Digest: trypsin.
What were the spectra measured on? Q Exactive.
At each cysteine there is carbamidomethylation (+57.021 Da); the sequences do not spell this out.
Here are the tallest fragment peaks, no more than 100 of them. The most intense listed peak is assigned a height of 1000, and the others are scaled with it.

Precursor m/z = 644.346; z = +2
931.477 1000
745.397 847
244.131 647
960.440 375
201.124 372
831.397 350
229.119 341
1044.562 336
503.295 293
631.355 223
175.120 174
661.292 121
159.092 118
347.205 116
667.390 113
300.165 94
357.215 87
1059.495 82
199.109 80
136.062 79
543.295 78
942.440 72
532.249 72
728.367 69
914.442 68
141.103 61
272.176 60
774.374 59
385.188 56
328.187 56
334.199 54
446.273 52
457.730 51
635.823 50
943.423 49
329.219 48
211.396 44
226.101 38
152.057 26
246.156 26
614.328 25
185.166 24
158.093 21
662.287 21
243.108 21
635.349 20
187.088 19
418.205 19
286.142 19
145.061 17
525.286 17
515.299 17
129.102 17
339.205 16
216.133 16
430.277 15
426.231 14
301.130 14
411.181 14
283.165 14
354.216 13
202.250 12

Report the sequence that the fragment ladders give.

Precursor m/z = 644.346, charge = 2+, neutral mass = 1286.677 Da.

y ions: C-terminus first, starting mass water plus a proton (19.018):
y1 175.120: +156.102 = R
y2 246.156: +71.036 = A
y3 347.205: +101.049 = T
y4 446.273: +99.068 = V
y5 503.295: +57.022 = G
y6 631.355: +128.060 = Q
y7 745.397: +114.042 = N
y8 931.477: +186.080 = W
y9 1044.562: +113.085 = L/I
Delta (MH+ - last y): 243.12 = possibly D + K, or R + S (order not shown)

The b ladder begins at 1.007 (a proton) and is read from the N-terminus:
b2 145.061: +144.054 = possibly G + S (order not shown)
b3 244.131: +99.070 = V
b4 357.215: +113.084 = L/I
b5 543.295: +186.080 = W

Result: (144.054 Da)VLWNQGVTAR, incomplete where a mass is shown. Mass does not tell L from I, so L stands for either.

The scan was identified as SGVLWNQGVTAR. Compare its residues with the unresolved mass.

144.054 = SG (calculated 144.053)
Its calculated mass is 1286.673 Da, and the precursor gives 1286.677.

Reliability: very high, 99%
Explained peaks: 145.061: b2; 158.093: y1-NH3; 159.092: W immonium; 175.120: y1; 201.124: int. VT; 216.133: a3; 243.108: int. NQ; 244.131: b3; 246.156: y2; 301.130: int. WN; 329.219: a4; 339.205: b4-H2O; 347.205: y3; 357.215: b4; 446.273: y4; 457.730: y8-NH3 2+; 503.295: y5; 515.299: a5; 525.286: b5-H2O; 543.295: b5; 614.328: y6-NH3; 631.355: y6; 728.367: y7-NH3; 745.397: y7; 914.442: y8-NH3; 931.477: y8; 1044.562: y9
Probable co-eluting peptide: DLVEGLENQDR, 2+, precursor 644.31. Ions: 229.119: b2; 328.187: b3; 418.205: y3; 532.249: y4; 661.292: y5; 774.374: y6; 831.397: y7; 960.440: y8